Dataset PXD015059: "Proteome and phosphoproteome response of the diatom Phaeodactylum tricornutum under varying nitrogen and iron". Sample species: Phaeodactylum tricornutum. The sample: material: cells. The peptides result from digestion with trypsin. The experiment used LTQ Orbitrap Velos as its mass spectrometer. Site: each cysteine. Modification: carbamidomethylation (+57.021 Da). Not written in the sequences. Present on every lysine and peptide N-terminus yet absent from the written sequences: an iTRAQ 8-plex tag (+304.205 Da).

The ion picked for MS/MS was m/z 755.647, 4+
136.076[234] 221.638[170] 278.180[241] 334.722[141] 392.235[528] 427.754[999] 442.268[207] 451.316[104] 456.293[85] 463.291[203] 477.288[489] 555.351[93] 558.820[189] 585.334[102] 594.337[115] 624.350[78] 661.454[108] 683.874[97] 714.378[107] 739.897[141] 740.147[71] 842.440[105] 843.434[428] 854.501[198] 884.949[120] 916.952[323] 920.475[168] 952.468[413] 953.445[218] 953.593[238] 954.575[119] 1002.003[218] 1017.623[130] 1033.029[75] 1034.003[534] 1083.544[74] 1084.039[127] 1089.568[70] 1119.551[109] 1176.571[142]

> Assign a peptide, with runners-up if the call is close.
HLLDAVYAM[Oxidation]GFDRPSAIQEEALPR (prob. 99%)

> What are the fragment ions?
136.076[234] [Y immonium] 221.638[170] [b(1)++] 278.180[241] [b(2)++] 334.722[141] [b(3)++] 392.235[528] [b(4)++] 427.754[999] [b(5)++] 442.268[207] [b(1)] 451.316[104] [?] 456.293[85] [y(4)] 463.291[203] [?] 477.288[489] [b(6)++] 555.351[93] [b(2)] 558.820[189] [b(7)++] 585.334[102] [y(5)] 594.337[115] [b(8)++] 624.350[78] [?] 661.454[108] [?] 683.874[97] [y(12)++] 714.378[107] [y(6)] 739.897[141] [?] 740.147[71] [?] 842.440[105] [y(7)] 843.434[428] [y(15)++] 854.501[198] [b(5)] 884.949[120] [y(16)-CH4SO++] 916.952[323] [y(16)++] 920.475[168] [y(17)-CH4SO++] 952.468[413] [y(17)++] 953.445[218] [?] 953.593[238] [?] 954.575[119] [?] 1002.003[218] [y(18)-CH4SO++] 1017.623[130] [?] 1033.029[75] [b(16)++] 1034.003[534] [y(18)++] 1083.544[74] [y(19)++] 1084.039[127] [y(19)++ 13C] 1089.568[70] [b(17)++] 1119.551[109] [?] 1176.571[142] [y(21)++]

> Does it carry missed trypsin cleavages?
No site was missed.

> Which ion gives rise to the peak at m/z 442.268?
m/z: 442.268 | Ion: b(1) | Description: the first residue (H), charge 1+